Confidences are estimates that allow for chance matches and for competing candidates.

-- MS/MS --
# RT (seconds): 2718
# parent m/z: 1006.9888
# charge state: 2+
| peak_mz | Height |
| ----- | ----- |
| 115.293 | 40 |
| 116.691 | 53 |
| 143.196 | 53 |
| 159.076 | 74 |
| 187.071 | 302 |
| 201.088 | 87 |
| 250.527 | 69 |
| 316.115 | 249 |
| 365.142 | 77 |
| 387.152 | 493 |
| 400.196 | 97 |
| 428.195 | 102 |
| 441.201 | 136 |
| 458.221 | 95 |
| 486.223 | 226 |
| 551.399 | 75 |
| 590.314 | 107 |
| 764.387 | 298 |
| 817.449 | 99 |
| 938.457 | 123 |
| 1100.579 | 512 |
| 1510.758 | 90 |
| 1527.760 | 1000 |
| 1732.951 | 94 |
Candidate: GEEAVPGSWPWQVSLQDK (90%)
PTMs: none; Elemental formula: C91H133N23O29; Error: -0.5 ppm; Bonds covered: 7 of 17; Cleavage: one end was not made by the enzyme
Fragment matches: a2 (159.076), b2 (187.071), internal EA (201.088), b3 (316.115), b4 (387.152), internal PGSW (428.195), b5 (486.223), y5 (590.314), y13 2+ (764.387), y7 (817.449), y9 (1100.579), y13-NH3 (1510.758), y13 (1527.760)

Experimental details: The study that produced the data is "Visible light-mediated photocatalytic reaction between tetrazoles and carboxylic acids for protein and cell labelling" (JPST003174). Proteolysis: trypsin. Which fragmentation method? HCD.